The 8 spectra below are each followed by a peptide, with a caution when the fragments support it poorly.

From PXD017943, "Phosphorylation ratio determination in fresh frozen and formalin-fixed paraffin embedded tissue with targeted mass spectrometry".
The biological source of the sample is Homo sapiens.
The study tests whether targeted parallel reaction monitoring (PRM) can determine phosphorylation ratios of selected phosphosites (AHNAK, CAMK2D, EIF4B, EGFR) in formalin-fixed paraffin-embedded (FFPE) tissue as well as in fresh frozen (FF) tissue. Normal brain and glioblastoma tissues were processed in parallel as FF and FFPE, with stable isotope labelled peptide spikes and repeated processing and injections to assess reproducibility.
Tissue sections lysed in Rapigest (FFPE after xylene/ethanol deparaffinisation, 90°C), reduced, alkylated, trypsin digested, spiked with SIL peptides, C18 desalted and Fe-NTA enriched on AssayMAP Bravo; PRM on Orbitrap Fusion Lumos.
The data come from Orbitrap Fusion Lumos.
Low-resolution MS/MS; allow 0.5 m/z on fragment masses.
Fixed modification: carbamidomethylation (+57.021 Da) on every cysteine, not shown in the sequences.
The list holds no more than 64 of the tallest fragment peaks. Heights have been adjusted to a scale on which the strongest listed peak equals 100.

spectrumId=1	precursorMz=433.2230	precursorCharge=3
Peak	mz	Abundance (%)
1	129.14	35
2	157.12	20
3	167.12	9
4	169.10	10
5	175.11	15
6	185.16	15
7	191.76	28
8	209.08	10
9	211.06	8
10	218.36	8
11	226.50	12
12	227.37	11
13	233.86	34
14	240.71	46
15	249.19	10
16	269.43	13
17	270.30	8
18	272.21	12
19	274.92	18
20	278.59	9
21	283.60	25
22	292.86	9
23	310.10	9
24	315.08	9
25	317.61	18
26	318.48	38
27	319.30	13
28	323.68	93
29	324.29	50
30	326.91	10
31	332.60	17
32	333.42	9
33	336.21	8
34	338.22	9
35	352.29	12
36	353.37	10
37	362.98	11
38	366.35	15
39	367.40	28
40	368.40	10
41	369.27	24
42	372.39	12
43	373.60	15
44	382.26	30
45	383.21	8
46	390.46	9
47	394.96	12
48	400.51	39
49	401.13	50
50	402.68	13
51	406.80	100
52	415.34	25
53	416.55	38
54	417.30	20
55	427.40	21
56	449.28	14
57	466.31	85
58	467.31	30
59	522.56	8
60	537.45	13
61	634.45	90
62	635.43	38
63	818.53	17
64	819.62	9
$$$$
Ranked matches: {"RRS[Phospho]PSPAPPPR": "fairly high, 90%", "RRSPS[Phospho]PAPPPR": "very low, 10%"}
PTMs: phosphorylation on S3; Stretches of unproven order: R1-S3, P4-S5
Peak labels (top candidate): 129.14 = a1 | 157.12 = y1-H2O or b2^2 | 175.11 = y1 | 191.76 = b3-H3PO4^2 | 233.86 = y4^2 | 269.43 = y5^2 | 272.21 = y2 | 323.68 = b5-H2O^2 | 332.60 = b5^2 or b6-H3PO4^2 | 369.27 = y3 | 382.26 = b3-H3PO4 | 383.21 = b3-H3PO4 iso1 | 400.51 = precursor-H3PO4^3 | 416.55 = b8-H3PO4^2 or b7^2 | 427.40 = precursor-H2O^3 | 449.28 = y4-NH3 | 466.31 = y4 | 467.31 = y4 iso1 | 522.56 = y10-H3PO4^2 | 537.45 = y5 | 634.45 = y6 | 635.43 = y6 iso1 | 818.53 = y8 | 819.62 = y8 iso1

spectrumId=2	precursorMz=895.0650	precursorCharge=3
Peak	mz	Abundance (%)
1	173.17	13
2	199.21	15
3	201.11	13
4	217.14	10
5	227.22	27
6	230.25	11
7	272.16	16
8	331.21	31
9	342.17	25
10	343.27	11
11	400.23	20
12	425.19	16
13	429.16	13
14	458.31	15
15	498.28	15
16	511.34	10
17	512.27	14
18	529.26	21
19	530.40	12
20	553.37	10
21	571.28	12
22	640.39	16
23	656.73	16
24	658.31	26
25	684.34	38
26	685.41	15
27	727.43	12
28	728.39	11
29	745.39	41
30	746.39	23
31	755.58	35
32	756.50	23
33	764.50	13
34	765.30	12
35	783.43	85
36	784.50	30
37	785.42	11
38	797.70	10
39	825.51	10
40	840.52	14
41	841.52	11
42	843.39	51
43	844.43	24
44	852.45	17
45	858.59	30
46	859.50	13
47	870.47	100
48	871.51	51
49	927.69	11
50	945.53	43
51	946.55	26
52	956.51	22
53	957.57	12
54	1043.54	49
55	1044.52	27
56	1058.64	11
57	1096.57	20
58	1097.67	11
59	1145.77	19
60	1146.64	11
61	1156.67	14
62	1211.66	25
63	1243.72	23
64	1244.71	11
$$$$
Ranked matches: {"DRWPEVSPEDTQSLSLSEES[Phospho]PSK": "fairly high, 95%"}
PTMs: phosphorylation on S20; Stretches of unproven order: D1-R2, P4-E5, P8-E9, T11-Q12, S17-E19, P21-K23
Peak labels: 272.16 = b2 | 331.21 = y3 | 400.23 = y4-H3PO4 | 458.31 = b3 | 498.28 = y4 | 529.26 = y5-H3PO4 | 658.31 = y6-H3PO4 | 684.34 = b5 | 685.41 = b5 iso1 | 745.39 = y7-H3PO4 or y14-H3PO4^2 | 755.58 = b13-H2O^2 | 764.50 = b13^2 | 783.43 = b6 | 784.50 = b6 iso1 | 843.39 = y7 | 844.43 = y7 iso1 | 852.45 = b7-H2O | 858.59 = y8-H3PO4 or y16-H3PO4^2 | 870.47 = b7 | 871.51 = b7 iso1 | 945.53 = y9-H3PO4 | 946.55 = y9-H3PO4 iso1 | 956.51 = y8 | 957.57 = y8 iso1 | 1043.54 = y9 | 1044.52 = y9 iso1 | 1058.64 = y10-H3PO4 | 1096.57 = b9 | 1097.67 = b9 iso1 | 1156.67 = y10 | 1211.66 = b10 | 1243.72 = y11 | 1244.71 = y11 iso1

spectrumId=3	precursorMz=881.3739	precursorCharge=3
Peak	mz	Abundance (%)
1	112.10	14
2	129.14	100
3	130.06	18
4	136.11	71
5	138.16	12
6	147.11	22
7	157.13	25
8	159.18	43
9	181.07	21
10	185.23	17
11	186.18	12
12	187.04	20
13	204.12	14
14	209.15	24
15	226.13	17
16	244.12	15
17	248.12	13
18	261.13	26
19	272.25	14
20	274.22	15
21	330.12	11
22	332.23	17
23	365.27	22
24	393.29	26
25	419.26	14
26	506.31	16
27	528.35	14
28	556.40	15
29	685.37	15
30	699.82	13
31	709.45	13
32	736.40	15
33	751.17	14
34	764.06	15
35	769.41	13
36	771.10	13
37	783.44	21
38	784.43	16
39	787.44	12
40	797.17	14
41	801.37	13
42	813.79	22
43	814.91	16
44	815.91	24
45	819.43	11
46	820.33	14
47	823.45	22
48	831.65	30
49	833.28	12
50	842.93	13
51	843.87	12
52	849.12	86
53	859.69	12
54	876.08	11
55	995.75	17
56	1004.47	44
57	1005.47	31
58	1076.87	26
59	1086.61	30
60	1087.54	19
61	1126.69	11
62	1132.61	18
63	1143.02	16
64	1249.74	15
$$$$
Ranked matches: {"AIAHYEQSADYYKGEES[Phospho]NSSANK": "fairly high, 85%", "AIAHYEQSADYYKGEESNS[Phospho]SANK": "very low, 10%"}
PTMs: phosphorylation on S17; Stretches of unproven order: A1-I2, A3-H4, Q7-D10, Y12-E16, S17-N18
Peak labels (top candidate): 129.14 = y1-H2O | 136.11 = immonium Y | 147.11 = y1 | 157.13 = a2 | 185.23 = b2 | 244.12 = y2-NH3 | 261.13 = y2 | 332.23 = y3 | 393.29 = b4 | 419.26 = y4 | 506.31 = y5 | 528.35 = a5 | 556.40 = b5 | 685.37 = b6 | 769.41 = y7-H2O | 787.44 = y7 | 820.33 = y21^3 | 849.12 = precursor-H3PO4^3 | 1004.47 = y10-H3PO4 | 1005.47 = y10-H3PO4 iso1 | 1086.61 = b10 | 1087.54 = b10 iso1 | 1132.61 = y11-H3PO4 | 1249.74 = b11

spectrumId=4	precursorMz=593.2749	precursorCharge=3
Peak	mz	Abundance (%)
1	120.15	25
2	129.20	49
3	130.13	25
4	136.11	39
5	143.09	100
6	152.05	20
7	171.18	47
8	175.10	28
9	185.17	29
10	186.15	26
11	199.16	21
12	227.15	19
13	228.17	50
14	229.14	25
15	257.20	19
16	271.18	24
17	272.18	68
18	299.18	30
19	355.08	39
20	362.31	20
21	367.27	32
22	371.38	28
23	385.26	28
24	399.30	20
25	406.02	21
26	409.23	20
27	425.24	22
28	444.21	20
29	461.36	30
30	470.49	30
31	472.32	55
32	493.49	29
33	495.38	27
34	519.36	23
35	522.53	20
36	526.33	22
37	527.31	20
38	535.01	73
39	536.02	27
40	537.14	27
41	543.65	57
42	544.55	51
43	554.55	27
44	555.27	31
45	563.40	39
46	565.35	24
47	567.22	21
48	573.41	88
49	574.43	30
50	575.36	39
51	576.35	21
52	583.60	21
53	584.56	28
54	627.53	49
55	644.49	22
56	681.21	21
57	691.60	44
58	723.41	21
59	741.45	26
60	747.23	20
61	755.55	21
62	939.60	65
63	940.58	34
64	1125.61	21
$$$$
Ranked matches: {"GLGAGAGAGEES[Phospho]PATSLPR": "high, 99%"}
PTMs: phosphorylation on S12; Stretches of unproven order: G1-L2, G5-A8, G9-S12
Peak labels: 143.09 = a2 | 171.18 = b2 | 175.10 = y1 | 228.17 = b3 | 271.18 = a4 | 272.18 = y2 | 299.18 = b4 | 367.27 = y3-H2O | 371.38 = b10^2 or y7^2 | 385.26 = y3 | 399.30 = a6 | 409.23 = b6-H2O | 470.49 = b12-H3PO4^2 or y9-H3PO4^2 | 472.32 = y4 | 519.36 = b12^2 or y9^2 | 535.01 = y10-H3PO4^2 | 554.55 = b14-H3PO4^2 | 555.27 = b8 | 563.40 = y11-H3PO4^2 | 573.41 = y5 | 574.43 = y5 iso1 | 627.53 = y13-H3PO4^2 | 644.49 = y6 | 691.60 = y15-H3PO4^2 | 723.41 = y7-H2O or b10-H2O | 741.45 = y7 | 755.55 = y17-H3PO4^2 | 1125.61 = y11-H3PO4

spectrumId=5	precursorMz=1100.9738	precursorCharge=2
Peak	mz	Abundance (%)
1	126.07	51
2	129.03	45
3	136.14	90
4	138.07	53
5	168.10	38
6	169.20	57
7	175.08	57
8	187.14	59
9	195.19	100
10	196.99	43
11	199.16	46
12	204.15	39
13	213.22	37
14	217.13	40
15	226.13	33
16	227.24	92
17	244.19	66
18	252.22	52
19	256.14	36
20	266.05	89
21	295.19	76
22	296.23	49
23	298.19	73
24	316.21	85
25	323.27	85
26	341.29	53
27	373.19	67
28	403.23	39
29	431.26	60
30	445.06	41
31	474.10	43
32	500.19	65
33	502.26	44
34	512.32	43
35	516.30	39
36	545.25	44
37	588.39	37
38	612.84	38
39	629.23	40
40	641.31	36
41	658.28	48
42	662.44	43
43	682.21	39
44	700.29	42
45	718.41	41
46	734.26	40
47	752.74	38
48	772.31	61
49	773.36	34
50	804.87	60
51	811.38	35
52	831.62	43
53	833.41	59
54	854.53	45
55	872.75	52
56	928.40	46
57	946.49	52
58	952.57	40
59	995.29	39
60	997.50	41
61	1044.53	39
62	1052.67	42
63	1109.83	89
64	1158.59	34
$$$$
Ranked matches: {"DSLGETDIDIATEDKS[Phospho]PVDT": "fairly high, 95%"}
PTMs: phosphorylation on S16; Stretches of unproven order: D1-L3, T6-D7, I8-D9, I10-S16, P17-T20
Peak labels: 175.08 = a2 | 298.19 = b3-H2O | 316.21 = b3 | 373.19 = b4 | 431.26 = y4 | 500.19 = y5-H3PO4 | 502.26 = b5 | 700.29 = b7-H2O | 718.41 = b7 | 928.40 = b9-H2O | 946.49 = b9 | 1044.53 = y10-H3PO4

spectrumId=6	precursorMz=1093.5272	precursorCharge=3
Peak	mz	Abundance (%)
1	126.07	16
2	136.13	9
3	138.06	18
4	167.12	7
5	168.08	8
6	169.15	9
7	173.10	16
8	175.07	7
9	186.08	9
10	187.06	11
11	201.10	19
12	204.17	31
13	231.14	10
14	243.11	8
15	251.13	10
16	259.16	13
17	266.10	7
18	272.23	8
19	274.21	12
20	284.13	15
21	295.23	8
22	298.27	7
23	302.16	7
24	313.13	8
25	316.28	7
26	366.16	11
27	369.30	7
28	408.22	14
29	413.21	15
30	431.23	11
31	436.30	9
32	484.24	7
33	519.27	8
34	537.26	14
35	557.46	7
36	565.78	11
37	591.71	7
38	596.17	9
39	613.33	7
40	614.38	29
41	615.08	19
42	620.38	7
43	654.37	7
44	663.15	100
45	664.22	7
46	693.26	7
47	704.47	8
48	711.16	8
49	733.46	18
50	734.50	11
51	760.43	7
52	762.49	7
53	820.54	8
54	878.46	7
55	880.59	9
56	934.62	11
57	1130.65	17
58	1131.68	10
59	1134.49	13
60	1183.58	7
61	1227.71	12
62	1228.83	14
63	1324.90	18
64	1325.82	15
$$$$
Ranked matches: unidentified

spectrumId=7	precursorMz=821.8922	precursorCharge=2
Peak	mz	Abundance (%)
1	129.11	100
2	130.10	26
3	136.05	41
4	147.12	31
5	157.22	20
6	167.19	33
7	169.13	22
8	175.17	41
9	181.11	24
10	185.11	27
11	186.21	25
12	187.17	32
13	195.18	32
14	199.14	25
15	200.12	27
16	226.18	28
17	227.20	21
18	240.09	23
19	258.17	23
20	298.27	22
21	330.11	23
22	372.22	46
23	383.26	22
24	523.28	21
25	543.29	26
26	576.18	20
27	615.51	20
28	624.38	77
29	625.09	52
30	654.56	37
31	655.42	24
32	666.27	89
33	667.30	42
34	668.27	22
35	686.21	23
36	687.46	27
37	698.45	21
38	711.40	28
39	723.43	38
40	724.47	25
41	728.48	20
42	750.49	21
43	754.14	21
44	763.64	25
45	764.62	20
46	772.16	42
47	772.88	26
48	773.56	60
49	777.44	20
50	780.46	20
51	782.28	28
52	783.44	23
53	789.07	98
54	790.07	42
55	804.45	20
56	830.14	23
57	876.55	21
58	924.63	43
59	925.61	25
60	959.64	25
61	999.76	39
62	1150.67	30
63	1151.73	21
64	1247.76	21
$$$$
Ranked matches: not identified

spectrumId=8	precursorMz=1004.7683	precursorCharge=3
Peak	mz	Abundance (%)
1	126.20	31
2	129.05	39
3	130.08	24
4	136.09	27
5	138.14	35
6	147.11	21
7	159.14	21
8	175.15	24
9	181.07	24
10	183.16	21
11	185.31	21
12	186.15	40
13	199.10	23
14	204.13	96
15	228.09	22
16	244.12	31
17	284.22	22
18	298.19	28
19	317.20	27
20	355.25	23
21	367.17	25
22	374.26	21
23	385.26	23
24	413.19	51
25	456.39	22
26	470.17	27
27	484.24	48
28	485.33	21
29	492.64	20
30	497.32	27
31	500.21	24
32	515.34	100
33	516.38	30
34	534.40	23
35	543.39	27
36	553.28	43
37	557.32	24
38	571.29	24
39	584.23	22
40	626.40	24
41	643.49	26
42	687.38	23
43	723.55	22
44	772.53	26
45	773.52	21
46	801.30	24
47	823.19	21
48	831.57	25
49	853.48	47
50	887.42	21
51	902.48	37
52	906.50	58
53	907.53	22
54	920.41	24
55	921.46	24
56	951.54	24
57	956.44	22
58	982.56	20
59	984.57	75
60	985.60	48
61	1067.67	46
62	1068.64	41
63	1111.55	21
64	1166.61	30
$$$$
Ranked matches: unassigned